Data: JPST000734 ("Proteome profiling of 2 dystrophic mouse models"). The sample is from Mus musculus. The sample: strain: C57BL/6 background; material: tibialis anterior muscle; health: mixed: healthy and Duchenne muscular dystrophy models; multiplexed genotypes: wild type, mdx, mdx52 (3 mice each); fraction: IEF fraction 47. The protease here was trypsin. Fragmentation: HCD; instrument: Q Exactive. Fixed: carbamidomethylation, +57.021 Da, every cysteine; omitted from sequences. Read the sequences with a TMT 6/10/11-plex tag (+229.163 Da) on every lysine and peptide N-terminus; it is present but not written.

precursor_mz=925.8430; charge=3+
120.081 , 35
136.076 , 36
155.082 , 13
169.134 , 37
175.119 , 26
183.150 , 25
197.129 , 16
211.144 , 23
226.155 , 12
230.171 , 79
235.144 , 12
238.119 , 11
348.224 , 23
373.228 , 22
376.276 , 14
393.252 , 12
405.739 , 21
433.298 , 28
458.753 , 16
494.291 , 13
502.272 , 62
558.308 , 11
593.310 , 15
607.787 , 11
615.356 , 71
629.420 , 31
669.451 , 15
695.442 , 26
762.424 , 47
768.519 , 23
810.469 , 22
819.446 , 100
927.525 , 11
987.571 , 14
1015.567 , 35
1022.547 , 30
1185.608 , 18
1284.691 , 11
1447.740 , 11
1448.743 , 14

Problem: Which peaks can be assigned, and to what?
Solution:
y1 +R 175.119
y3 +KY 695.442
y3 2+ 348.224
y4 +D 810.469
y4 2+ 405.739
y6 +PD 1022.547
y7 +Y 1185.608
y7 2+ 593.310
y8 +V 1284.691
y9 +Y 1447.740
b1 +E[+14.0157] 373.228
b2 +E 502.272
b3 +I 615.356
b4 +F 762.424
b5 +G 819.446
b7 +PV 1015.567
a7 987.571
internal GP 155.082
internal PV-CO 169.134
internal PV 197.129
F immonium 120.081
Y immonium 136.076
intact tag 230.171
y9 M+1 1448.743

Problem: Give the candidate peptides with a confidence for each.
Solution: E[+14.0157]EIFGPVLTVYVYPDDKYR
Confidence: 0.90

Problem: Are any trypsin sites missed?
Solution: 1 left uncut: after K17.